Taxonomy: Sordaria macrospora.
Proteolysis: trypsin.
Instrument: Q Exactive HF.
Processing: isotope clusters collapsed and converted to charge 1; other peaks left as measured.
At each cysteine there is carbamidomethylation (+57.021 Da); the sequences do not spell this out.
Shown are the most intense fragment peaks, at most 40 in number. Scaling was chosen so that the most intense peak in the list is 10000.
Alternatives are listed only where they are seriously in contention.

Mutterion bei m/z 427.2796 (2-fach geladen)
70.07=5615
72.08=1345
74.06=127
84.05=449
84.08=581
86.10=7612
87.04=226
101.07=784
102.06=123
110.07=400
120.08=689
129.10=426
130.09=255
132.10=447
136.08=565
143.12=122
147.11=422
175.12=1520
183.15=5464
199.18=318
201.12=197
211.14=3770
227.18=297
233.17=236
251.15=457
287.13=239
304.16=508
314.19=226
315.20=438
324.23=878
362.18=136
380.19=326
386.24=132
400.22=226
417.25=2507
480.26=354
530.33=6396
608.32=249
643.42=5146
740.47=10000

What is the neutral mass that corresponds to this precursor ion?
852.545 Da, from (m/z − 1.00728) × 2.

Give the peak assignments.
* 175.12 = y1 +R
* 304.16 = y2 +E
* 417.25 = y3 +L
* 530.33 = y4 +L
* 643.42 = y5 +L
* 740.47 = y6 +P
* 211.14 = b2 +LP
* 324.23 = b3 +L
* 287.13 = y2-NH3
* 400.22 = y3-NH3
* 183.15 = a2
* 199.18 = internal LL-CO
* 227.18 = internal LL
* 70.07 = imm(P)
* 84.05 = imm(E-H2O)
* 86.10 = imm(L/I)
* 102.06 = imm(E)

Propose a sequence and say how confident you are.
LPLLLER, very high

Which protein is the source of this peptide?
Uncharacterized protein (SMACR_12071, A0A8S8ZY69), residues 826 to 832 (shared; other genes: 1).

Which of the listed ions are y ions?
y1, y2, y3, y4, y5 and y6.

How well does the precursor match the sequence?
The theoretical value, m/z 427.2789, yields a relative error of +1.6 ppm.